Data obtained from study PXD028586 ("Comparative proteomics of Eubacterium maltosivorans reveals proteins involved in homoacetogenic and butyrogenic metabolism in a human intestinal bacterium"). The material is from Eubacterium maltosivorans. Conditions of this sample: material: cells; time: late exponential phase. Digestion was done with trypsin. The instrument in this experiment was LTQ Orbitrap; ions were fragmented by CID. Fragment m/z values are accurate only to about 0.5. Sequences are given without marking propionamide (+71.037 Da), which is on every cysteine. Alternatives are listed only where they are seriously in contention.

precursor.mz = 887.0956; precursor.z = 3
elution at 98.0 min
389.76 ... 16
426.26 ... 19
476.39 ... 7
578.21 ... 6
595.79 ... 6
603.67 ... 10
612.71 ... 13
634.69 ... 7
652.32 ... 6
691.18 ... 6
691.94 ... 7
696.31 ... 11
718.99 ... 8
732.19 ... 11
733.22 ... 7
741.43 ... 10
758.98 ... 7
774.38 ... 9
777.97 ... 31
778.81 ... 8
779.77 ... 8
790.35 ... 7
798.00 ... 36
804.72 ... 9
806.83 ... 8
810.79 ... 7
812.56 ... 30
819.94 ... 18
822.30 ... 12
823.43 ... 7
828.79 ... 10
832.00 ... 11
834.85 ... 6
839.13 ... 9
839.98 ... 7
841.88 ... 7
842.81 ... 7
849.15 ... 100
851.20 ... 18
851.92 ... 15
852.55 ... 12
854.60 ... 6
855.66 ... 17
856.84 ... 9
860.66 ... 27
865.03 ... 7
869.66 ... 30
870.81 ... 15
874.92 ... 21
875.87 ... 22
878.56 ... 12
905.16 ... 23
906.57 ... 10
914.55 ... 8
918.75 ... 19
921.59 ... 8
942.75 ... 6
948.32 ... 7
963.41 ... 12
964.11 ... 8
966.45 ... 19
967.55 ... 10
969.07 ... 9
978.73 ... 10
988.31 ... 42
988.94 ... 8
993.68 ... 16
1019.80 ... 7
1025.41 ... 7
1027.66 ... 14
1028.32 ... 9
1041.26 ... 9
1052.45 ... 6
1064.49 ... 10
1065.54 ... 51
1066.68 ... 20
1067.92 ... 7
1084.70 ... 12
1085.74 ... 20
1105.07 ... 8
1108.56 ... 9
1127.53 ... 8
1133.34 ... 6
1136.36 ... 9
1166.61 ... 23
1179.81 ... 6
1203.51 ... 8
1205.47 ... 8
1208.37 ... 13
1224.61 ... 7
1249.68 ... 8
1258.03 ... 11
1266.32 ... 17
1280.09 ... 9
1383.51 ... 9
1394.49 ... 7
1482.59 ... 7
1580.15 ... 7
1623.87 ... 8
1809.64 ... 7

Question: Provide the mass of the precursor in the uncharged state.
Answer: Taking the proton mass 1.00728 off the m/z and then multiplying by 3 gives 2658.265 Da.

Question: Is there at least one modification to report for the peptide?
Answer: No modification to report.

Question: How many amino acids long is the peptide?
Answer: 25 residues in total.

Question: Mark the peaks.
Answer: {"y7": 851.20, "y7 2+": 426.26, "y8 +D": 966.45, "y9 +V": 1065.54, "y11 +AL": 1249.68, "y15": 1623.87, "y15 2+": 812.56, "y18 2+ +ADD": 963.41, "y20 2+ +DK": 1084.70, "y21 3+ +Y": 777.97, "y24 3+ +GGV": 849.15, "b12": 1224.61, "b12 2+": 612.71, "b15 2+ +GEA": 741.43, "b16 2+ +L": 798.00, "b18 2+ +VD": 905.16, "b22 2+": 1136.36, "b12-H2O 2+": 603.67, "y8 isotope": 967.55, "y9 isotope": 1066.68}

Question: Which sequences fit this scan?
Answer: DGGVYDKADDTSGEALVDSYLVKNK - 99%

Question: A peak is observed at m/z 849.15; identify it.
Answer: The m/z 849.15 peak is y24 3+, meaning the last 24 residues (GGVYDKADDTSGEALVDSYLVKNK), charge 3+.